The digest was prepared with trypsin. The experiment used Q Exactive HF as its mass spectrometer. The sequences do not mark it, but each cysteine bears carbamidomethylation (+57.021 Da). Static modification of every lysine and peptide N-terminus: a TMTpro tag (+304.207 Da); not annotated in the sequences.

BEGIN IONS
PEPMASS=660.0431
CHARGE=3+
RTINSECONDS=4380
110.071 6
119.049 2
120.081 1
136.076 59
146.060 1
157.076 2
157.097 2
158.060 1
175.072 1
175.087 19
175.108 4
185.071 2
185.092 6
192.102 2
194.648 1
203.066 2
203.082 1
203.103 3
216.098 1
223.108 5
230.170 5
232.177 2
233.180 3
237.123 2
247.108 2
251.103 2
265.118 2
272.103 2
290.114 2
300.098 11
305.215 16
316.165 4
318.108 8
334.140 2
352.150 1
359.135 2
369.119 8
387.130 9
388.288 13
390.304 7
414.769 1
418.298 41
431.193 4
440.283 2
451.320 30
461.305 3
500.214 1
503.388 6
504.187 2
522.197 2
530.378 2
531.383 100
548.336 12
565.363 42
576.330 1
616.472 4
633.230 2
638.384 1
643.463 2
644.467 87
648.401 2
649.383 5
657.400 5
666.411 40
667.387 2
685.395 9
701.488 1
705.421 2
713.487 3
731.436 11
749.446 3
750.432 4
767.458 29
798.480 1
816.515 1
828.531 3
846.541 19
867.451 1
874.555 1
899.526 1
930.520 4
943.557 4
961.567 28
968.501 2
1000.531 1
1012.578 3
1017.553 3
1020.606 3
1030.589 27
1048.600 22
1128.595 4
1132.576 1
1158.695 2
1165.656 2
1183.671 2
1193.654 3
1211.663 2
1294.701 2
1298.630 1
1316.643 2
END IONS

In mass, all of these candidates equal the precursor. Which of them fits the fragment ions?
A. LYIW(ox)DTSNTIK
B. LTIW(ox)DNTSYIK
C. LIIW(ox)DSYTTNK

Chosen: C (LIIW(ox)DSYTTNK).

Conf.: high, 90%
Peak identities:
136.076,Imm-Y
175.072,int(DS-CO)
175.108,int(TT-CO)
185.092,int(TT-H2O)
203.066,int(DS)
203.103,int(TT)
216.098,int(TN)
223.108,int(SY-CO)
237.123,int(YT-CO)
247.108,int(YT-H2O)
251.103,int(SY)
265.118,int(YT)
290.114,int(W(ox)D-CO)
305.215,intact tag
316.165,int(IW(ox))
318.108,int(W(ox)D)
334.140,int(SYT-H2O)
352.150,int(SYT)
390.304,a1
418.298,b1
431.193,int(IW(ox)D)
451.320,y1
503.388,a2
531.383,b2
548.336,y2-NH3
565.363,y2
616.472,a3
644.467,b3
648.401,y3-H2O
649.383,y3-NH3
666.411,y3
749.446,y4-H2O
750.432,y4-NH3
767.458,y4
828.531,b4-H2O
846.541,b4
930.520,y5
943.557,b5-H2O
961.567,b5
1000.531,y6-NH3
1017.553,y6
1020.606,a6
1030.589,b6-H2O
1048.600,b6
1132.576,y7
1183.671,a7
1193.654,b7-H2O
1211.663,b7
1294.701,b8-H2O
1316.643,y8-H2O